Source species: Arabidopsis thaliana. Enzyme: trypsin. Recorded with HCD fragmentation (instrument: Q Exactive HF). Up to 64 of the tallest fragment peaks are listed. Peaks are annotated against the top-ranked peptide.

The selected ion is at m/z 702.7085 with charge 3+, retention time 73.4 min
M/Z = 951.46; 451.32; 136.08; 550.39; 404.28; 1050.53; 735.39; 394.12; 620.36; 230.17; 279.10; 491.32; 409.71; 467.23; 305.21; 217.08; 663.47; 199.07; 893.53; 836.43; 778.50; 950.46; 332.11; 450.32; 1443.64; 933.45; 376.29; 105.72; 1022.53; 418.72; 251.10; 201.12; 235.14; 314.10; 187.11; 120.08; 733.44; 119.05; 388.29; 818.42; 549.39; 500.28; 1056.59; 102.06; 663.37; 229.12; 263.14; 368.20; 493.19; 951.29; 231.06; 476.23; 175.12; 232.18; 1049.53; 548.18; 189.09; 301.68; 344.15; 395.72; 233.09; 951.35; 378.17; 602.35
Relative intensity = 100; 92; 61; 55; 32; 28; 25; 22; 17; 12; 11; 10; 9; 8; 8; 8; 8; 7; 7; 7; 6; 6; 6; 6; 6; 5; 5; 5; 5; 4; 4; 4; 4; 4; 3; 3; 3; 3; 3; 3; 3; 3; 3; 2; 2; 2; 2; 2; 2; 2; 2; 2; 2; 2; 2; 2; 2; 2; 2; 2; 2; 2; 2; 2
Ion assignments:
102.06,immonium E
136.08,immonium Y
189.09,int(SE-CO)
199.07,int(SE-H2O)
201.12,int(DL-CO)
217.08,int(SE)
229.12,int(DL)
231.06,int(DD)
235.14,int(VY-CO)
251.10,int(YD-CO)
263.14,int(VY)
279.10,int(YD)
305.21,tag ion
314.10,int(SED-H2O)
332.11,int(SED)
344.15,int(DDL)
376.29,a1
378.17,int(DVY)
394.12,int(YDD)
404.28,b1
451.32,y1
491.32,b2
493.19,int(DVYD)
550.39,y2
602.35,b3-H2O
620.36,b3
663.47,y3
735.39,b4
778.50,y4
818.42,b5-H2O
836.43,b5
893.53,y5
933.45,b6-H2O
951.46,b6
1022.53,a7
1050.53,b7
1056.59,y6
1443.64,b10
Assignment: [TMTpro]-VSEDTDVYDDLVK[TMTpro] (99%)
Modifications: a TMTpro tag on the N-terminus and a TMTpro tag on K13 | Theoretical neutral mass: 2105.1025 Da | Cleavages seen: 12 of 12 | From protein: Clathrin heavy chain 2 (CHC2, Q0WLB5) | Organism: Arabidopsis thaliana